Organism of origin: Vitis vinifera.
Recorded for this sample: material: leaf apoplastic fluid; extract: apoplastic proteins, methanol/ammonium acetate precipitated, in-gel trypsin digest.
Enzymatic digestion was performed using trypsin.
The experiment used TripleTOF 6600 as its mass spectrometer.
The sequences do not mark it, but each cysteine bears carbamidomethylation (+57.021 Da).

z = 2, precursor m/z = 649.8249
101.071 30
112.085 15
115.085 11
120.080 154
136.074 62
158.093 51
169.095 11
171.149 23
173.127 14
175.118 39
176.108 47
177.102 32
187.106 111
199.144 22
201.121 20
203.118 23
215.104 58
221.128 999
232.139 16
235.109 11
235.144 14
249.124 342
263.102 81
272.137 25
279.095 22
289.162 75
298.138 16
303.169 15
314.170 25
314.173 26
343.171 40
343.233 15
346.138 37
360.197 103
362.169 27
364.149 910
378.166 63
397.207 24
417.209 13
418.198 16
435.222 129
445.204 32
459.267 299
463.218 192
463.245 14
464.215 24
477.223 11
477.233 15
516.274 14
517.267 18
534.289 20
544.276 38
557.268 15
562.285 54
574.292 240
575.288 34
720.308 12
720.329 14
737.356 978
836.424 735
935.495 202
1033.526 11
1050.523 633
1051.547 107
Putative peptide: TFDVVYDVAGGR (almost certain)
Mods: none; Elemental formula: C58H87N15O19; Calculated monoisotopic mass: 1297.6303 Da; Precursor mass error: +3.8 ppm; Bonds covered: 10 of 11; Neutral mass: 1297.635 Da; Order not shown by the fragments: T1-F2
Peak labels: 112.085 immonium R-NH3, 120.080 immonium F, 136.074 immonium Y, 158.093 y1-NH3, 171.149 internal VV-CO, 175.118 y1, 187.106 internal DV-CO, 199.144 internal VV, 215.104 internal DV, 221.128 a2, 232.139 y2, 235.109 internal FD-CO, 249.124 b2, 263.102 internal FD, 272.137 y3-NH3, 279.095 internal YD, 289.162 y3, 314.170 internal DVV, 343.171 y4-NH3, 346.138 b3-H2O, 360.197 y4, 362.169 internal FDV, 364.149 b3, 378.166 internal VYD, 435.222 a4, 445.204 b4-H2O, 459.267 y5, 463.218 b4, 464.215 b4 isotope, 477.233 internal DVVY, 534.289 a5, 544.276 b5-H2O, 557.268 y6-NH3, 562.285 b5, 574.292 y6, 575.288 y6 isotope, 720.329 y7-NH3, 737.356 y7, 836.424 y8, 935.495 y9, 1050.523 y10